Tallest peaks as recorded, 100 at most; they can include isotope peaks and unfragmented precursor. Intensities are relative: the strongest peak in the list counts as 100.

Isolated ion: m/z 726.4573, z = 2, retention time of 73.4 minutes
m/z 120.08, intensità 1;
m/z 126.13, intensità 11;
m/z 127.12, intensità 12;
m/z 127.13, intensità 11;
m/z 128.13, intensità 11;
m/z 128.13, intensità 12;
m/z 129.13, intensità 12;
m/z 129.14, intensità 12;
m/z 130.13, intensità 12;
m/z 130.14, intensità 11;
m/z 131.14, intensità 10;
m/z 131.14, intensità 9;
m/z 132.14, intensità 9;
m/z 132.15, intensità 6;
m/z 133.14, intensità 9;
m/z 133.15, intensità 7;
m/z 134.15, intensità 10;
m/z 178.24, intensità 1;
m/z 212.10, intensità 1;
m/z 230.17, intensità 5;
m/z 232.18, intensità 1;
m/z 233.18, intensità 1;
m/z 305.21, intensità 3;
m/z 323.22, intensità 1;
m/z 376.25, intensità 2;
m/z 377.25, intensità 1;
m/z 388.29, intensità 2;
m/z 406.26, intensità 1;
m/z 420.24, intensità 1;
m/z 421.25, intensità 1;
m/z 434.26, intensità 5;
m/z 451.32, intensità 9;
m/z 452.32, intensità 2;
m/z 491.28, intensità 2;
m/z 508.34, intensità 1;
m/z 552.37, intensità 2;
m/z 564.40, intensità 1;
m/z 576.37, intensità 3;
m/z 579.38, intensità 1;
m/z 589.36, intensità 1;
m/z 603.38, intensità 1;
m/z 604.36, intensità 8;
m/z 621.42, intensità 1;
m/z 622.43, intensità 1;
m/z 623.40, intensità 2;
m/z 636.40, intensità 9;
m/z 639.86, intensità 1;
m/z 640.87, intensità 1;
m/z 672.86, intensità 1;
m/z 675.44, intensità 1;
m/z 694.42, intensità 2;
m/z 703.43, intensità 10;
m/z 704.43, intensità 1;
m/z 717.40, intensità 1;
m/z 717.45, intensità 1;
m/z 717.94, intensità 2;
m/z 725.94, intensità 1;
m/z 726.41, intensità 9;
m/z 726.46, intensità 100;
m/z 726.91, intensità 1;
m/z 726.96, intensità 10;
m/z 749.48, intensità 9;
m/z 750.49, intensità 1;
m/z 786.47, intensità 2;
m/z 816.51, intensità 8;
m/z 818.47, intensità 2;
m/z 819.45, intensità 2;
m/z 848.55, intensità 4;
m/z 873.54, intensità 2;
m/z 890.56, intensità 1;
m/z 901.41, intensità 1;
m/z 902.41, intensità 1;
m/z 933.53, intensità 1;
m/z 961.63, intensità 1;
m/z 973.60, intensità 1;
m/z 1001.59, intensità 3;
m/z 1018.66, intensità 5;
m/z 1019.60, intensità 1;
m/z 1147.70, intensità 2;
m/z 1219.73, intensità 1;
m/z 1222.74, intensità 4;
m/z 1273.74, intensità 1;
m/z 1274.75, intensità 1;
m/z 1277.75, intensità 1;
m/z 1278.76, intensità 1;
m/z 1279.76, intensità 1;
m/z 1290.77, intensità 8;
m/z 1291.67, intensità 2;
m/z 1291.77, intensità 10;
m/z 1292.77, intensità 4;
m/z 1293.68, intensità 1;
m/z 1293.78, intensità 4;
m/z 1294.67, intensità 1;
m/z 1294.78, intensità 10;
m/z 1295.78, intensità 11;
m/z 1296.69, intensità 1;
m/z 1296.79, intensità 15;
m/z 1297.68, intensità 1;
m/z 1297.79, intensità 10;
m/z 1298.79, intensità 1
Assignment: [TMTpro]-EGLVLGQK[TMTpro]
Match probability: 0.99
Modified residues: a TMTpro tag on the N-terminus and a TMTpro tag on K8 | Formula: C53[13C]14H116N12[15N]4O18 | Monoisotopic mass: 1450.9005 Da | Precursor error: -0.3 ppm | Share of listed intensity explained: 72%
Identified fragments:
726.46: precursor^2
129.13: tag reporter
127.12: tag reporter
130.13: tag reporter
129.14: tag reporter
128.13: tag reporter
128.13: tag reporter
130.14: tag reporter
126.13: tag reporter
127.13: tag reporter
726.96: precursor^2 M+1
131.14: tag reporter
703.43: b4
134.15: tag reporter
133.14: tag reporter
132.14: tag reporter
131.14: tag reporter
636.40: y3
451.32: y1
749.48: y4
604.36: b3
816.51: b5
133.15: tag reporter
132.15: tag reporter
1018.66: y7
434.26: b1
848.55: y5
305.21: intact tag
1001.59: b7
576.37: a3
873.54: b6
491.28: b2
717.94: precursor-NH3^2
452.32: y1 M+1
579.38: y2
717.45: precursor-H2O^2
704.43: b4 M+1
675.44: a4
406.26: a1
961.63: y6
973.60: a7
750.49: y4 M+1

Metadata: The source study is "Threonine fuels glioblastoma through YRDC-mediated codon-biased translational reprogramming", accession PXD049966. The sample was taken from Homo sapiens. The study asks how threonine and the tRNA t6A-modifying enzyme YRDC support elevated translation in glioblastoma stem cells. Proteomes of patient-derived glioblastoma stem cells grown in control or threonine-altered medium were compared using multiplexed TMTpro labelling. The sample: strain: GSC456; material: glioblastoma stem cells; health: glioblastoma; fraction: 04. The digest was prepared with trypsin. Spectra were recorded on Orbitrap Fusion Lumos using HCD fragmentation.